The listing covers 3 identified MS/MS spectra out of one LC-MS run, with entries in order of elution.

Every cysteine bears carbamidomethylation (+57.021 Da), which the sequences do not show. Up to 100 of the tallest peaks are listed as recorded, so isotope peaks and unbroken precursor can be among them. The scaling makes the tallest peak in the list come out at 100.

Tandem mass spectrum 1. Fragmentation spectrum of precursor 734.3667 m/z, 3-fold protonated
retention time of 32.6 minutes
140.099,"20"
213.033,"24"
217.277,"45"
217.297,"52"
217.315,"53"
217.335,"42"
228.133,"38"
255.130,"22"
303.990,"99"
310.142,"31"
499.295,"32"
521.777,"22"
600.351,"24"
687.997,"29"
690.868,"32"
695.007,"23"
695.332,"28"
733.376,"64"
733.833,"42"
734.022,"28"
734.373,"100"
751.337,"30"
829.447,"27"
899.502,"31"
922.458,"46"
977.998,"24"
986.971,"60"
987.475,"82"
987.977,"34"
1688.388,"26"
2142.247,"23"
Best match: VQEANAHLADHDAEVTPVQR with an M+1 precursor (0.90)
Mods: none
Theoretical neutral mass: 2199.0669 Da
Share of listed intensity explained: 31%
Protein's organism: Danio rerio
Annotated peaks:
y4: 499.295
y5: 600.351
y8: 899.502
y17^2: 922.458
y18^2: 986.971
b2: 228.133
b14^2: 751.337
y18^2 iso1: 987.475
y18^2 iso2: 987.977

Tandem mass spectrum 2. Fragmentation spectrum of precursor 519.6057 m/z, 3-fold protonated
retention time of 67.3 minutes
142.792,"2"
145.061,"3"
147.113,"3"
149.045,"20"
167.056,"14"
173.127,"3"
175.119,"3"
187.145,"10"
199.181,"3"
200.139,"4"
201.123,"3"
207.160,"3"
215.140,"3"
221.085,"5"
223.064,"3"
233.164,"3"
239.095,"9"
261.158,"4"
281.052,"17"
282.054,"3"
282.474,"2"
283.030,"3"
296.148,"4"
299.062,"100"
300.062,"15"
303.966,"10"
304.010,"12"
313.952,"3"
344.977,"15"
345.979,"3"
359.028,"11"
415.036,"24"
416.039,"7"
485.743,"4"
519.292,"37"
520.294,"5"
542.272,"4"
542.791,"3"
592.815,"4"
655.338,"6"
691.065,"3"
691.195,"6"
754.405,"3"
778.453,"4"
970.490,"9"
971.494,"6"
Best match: GSNITLSEVLEEHK with an M+1 precursor (0.85) / another sequence or form (0.15)
Mods: none
Theoretical neutral mass: 1554.7890 Da
Share of listed intensity explained: 9%
Protein's organism: Danio rerio
Annotated peaks:
y1: 147.113
y5: 655.338
y6: 754.405
y8: 970.490
y8^2: 485.743
y10^2: 592.815
b2: 145.061
y8 iso1: 971.494

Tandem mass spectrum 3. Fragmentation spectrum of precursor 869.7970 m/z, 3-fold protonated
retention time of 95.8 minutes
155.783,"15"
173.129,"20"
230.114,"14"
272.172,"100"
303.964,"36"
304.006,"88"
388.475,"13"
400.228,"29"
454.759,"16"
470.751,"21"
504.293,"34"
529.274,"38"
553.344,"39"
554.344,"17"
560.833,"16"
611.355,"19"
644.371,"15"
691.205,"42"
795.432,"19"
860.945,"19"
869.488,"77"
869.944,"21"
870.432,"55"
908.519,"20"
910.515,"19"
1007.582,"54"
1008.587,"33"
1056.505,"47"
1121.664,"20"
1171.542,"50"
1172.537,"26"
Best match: NWRPQILVLTTLDGEQNVEQPR with an M+1 precursor (0.90)
Mods: none
Theoretical neutral mass: 2605.3612 Da
Share of listed intensity explained: 49%
Protein's organism: Danio rerio
Annotated peaks:
y2: 272.172
y3: 400.228
y4: 529.274
y9: 1056.505
y10: 1171.542
b6: 795.432
b7: 908.519
b7^2: 454.759
b8: 1007.582
b8^2: 504.293
b9^2: 560.833
b10^2: 611.355
b8 iso1: 1008.587
y10 iso1: 1172.537

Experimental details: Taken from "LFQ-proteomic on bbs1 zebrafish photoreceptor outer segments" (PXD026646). Sample origin: Danio rerio. Outer segments isolated from dissected retinae, sucrose gradient enrichment, iST kit digestion (trypsin), iRT spike-in; nanoLC C18 (M-Class) on Q Exactive HF-X, DDA top20 HCD, label-free quantification. Conditions of this sample: material: photoreceptor outer segments (retina); genotype: bbs1 knockout; time: adult, 5 months; extract: sucrose gradient enriched outer segments. The peptides result from digestion with trypsin. Spectra were acquired by HCD fragmentation.